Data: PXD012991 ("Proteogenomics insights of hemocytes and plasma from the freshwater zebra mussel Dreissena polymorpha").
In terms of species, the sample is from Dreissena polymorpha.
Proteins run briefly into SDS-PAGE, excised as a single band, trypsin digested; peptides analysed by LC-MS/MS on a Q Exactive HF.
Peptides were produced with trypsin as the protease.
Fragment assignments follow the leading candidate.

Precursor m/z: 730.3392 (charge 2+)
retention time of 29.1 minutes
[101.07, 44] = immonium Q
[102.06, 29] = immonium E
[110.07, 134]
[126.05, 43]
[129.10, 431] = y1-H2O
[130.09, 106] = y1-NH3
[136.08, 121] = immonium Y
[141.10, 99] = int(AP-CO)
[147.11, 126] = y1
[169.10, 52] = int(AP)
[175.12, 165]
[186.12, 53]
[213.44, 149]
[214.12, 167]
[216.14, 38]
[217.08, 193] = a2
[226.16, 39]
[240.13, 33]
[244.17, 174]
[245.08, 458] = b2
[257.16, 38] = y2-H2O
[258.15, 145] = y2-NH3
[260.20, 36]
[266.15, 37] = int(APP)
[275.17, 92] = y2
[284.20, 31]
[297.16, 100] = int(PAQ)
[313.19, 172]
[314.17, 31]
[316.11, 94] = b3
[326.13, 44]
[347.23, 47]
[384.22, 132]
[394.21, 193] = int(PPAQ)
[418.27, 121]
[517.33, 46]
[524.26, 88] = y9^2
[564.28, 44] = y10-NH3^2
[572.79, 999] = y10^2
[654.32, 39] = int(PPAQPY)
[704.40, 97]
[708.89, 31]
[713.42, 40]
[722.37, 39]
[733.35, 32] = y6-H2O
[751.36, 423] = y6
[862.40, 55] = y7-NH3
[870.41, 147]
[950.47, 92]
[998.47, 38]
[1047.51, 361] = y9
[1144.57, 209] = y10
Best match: DEAPPAQPYSEQK
Conf.: near certain, 99%
Elemental formula: C63H94N16O24
Calculated mass: 1458.6627 Da
Error: +0.8 ppm
Matched intensity: 68%
Bond coverage: 6 of 12
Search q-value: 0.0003